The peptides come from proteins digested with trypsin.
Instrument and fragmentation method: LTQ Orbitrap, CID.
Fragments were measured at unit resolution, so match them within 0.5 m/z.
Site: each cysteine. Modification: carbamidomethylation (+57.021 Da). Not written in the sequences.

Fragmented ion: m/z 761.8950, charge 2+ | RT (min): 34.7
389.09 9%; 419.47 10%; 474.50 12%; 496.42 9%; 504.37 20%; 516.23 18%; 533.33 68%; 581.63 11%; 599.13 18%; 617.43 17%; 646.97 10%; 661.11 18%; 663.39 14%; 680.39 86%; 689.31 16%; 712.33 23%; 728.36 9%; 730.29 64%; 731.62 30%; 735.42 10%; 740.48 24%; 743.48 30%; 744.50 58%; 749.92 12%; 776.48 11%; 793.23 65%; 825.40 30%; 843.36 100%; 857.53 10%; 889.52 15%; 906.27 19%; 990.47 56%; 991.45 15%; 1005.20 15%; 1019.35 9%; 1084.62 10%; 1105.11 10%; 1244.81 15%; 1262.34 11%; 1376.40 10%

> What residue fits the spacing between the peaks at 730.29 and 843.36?
The gap is 113.07, which matches leucine or isoleucine (L/I), residue mass 113.08.

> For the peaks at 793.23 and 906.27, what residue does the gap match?
Observed 113.04, residue mass 113.08, matched to leucine or isoleucine (L/I).

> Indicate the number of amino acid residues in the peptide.
A total of 14 residues.

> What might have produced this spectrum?
SDTAEIILFNTGNK
Confidence in the match: 0.99
Also possible: -

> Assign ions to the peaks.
{"b5": 504.37, "y5-NH3": 516.23, "y5": 533.33, "b6-H2O": 599.13, "b6": 617.43, "y12²⁺": 661.11, "y6": 680.39, "b7-H2O": 712.33, "b7": 730.29, "y7": 793.23, "b8-H2O": 825.40, "b8": 843.36, "y8-NH3": 889.52, "y8": 906.27, "b9": 990.47, "b9 13C": 991.45, "y9": 1019.35}

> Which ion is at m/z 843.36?
That peak, m/z 843.36, is b8: the first 8 residues (SDTAEIIL), charge 1+.

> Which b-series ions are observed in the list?
b5, b6, b7, b8 and b9.